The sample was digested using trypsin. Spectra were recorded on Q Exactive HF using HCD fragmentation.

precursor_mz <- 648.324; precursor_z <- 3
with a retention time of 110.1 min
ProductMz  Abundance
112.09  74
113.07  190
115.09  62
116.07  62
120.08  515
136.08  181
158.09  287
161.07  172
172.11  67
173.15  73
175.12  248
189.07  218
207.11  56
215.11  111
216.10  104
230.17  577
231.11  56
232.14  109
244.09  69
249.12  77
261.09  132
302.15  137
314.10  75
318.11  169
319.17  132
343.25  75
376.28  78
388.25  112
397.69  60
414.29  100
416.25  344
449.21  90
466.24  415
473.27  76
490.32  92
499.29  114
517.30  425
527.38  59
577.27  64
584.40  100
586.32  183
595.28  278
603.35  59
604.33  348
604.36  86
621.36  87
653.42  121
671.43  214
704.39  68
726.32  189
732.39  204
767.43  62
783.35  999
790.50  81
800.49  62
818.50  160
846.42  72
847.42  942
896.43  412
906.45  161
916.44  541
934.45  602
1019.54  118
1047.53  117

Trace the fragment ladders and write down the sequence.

The precursor at m/z 648.324 with charge 3+ has a neutral mass of 1941.950 Da.

The y ladder begins at 19.018 (water plus a proton) and is read from the C-terminus:
y1 175.12: +156.10 = R
y2 232.14: +57.02 = G
y3 319.17: +87.03 = S
y4 466.24: +147.07 = F
y5 595.28: +129.04 = E
y6 726.32: +131.04 = M
y7 783.35: +57.03 = G
y8 896.43: +113.08 = L/I
Delta (MH+ - last y): 1046.53 = a gap, left open

Here is the b series, read from the N-terminus and starting from a proton (1.007):
b1 416.25: +415.24 = W with the terminal +229.16
b2 517.30: +101.05 = T
b3 604.33: +87.03 = S
b4 732.39: +128.06 = Q
b5 847.42: +115.03 = D
b6 934.45: +87.03 = S
b7 1047.53: +113.08 = L/I

(tmt)-WTSQDSLLGMEFSGR matches; calculated mass 1941.946 Da. The steps do not tell L from I, so the letters chosen there are not shown by the ladders.

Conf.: high
Annotated peaks:
- 175.12: y1
- 232.14: y2
- 319.17: y3
- 466.24: y4
- 595.28: y5
- 726.32: y6
- 783.35: y7
- 896.43: y8
- 416.25: b1
- 517.30: b2
- 604.33: b3
- 732.39: b4
- 847.42: b5
- 934.45: b6
- 1047.53: b7
- 158.09: y1-NH3
- 215.11: y2-NH3
- 302.15: y3-NH3
- 449.21: y4-NH3
- 577.27: y5-H2O
- 499.29: b2-H2O
- 586.32: b3-H2O
- 916.44: b6-H2O
- 388.25: a1
- 704.39: a4
- 906.45: a6
- 1019.54: a7
- 161.07: int GM-CO
- 189.07: int GM
- 216.10: int SQ
- 244.09: int QD
- 261.09: int ME
- 318.11: int GME
- 112.09: Imm-R-NH3
- 120.08: Imm-F
- 230.17: tag ion